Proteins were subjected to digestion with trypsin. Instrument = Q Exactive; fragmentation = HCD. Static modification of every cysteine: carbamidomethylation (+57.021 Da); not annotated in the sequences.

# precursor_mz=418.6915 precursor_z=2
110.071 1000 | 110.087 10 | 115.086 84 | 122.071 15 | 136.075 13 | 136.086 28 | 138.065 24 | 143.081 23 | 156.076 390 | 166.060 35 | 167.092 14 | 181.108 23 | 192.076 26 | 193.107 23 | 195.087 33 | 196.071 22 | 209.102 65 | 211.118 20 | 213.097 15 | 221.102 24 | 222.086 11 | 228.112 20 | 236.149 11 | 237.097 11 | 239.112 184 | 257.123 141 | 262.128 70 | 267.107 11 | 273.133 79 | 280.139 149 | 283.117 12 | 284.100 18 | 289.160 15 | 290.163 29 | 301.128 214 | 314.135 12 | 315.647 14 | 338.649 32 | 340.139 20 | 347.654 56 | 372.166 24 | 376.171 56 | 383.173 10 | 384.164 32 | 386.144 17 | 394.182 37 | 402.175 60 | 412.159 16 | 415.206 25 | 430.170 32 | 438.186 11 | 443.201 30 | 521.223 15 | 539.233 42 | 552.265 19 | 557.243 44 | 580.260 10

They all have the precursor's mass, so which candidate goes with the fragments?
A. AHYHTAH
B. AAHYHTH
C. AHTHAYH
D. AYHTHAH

Best fit: B
Match counts for b and y ions: 4 for A, 10 for B, 3 for C and 3 for D.

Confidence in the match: 0.99
Ions assigned: 156.076 is y1, 257.123 is y2, 394.182 is y3, 557.243 is y4, 347.654 is y5++, 383.173 is y6++, 143.081 is b2, 280.139 is b3, 443.201 is b4, 580.260 is b5, 138.065 is y1-H2O, 239.112 is y2-H2O, 376.171 is y3-H2O, 539.233 is y4-H2O, 338.649 is y5-H2O++, 262.128 is b3-H2O, 213.097 is b4-H2O++, 115.086 is a2, 415.206 is a4, 552.265 is a5, 181.108 is internal AH-CO, 209.102 is internal AH, 273.133 is internal HY-CO, 301.128 is internal HY, 372.166 is internal AHY, 384.164 is internal YHT-H2O, 402.175 is internal YHT, 438.186 is internal HYH, 110.071 is imm(H), 136.075 is imm(Y)